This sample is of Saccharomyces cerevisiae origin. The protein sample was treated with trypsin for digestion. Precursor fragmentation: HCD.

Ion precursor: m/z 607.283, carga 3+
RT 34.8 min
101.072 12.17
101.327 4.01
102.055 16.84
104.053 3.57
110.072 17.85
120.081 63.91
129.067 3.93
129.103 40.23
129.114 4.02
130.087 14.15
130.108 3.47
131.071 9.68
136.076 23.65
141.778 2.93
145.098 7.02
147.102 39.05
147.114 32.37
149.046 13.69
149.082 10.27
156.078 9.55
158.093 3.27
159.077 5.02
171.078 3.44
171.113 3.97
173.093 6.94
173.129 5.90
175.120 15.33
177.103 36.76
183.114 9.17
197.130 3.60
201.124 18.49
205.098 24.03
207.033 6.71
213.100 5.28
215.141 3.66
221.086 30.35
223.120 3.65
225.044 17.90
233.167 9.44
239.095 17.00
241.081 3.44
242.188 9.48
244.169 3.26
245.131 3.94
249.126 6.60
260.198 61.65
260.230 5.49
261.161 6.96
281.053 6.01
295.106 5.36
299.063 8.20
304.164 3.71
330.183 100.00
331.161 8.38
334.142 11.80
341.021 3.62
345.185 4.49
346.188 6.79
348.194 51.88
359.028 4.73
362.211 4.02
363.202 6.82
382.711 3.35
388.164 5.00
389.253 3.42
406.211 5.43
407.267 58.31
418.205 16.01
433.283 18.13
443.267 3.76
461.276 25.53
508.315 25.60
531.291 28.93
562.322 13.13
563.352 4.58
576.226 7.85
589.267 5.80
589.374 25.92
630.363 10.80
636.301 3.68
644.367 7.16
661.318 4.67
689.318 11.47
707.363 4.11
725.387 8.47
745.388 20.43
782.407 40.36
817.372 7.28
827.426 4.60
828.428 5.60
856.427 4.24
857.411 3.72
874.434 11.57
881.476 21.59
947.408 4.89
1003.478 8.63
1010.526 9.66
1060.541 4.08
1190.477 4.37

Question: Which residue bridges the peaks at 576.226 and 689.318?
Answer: The observed gap, 113.092, agrees with the residue mass of leucine or isoleucine (L/I), 113.084.

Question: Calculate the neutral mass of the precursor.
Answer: Taking the proton mass 1.00728 off the m/z and then multiplying by 3 gives 1818.827 Da.

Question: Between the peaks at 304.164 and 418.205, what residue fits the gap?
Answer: Between the peaks lies a gap of 114.041, matching asparagine (N), for which the residue mass is 114.043.

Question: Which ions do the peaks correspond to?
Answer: y1 (175.120), y2 (304.164), y3 (418.205), y4 (531.291), y5 (630.363), y6 (745.388), y7 (874.434), y8 (1003.478), b3 (388.164), b5 (576.226), b6 (689.318), b7 (817.372), b10 (1190.477), y1-NH3 (158.093), y7-H2O (856.427), y7-NH3 (857.411), a6 (661.318), imm Q (101.072), imm E (102.055), imm M (104.053), imm H (110.072), imm R (129.114), imm Y (136.076)

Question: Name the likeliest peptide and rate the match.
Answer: YSHMGIQEEDVLNER
P(correct): 0.99
Probable second peptide in the scan: GFEVGYTASGVK, 2+, precursor 607.81. Ions: y1 (147.114), b2 (205.098), b3 (334.142), y5 (461.276), y6 (562.322), y7 (725.387), y8 (782.407), y9 (881.476), y10 (1010.526)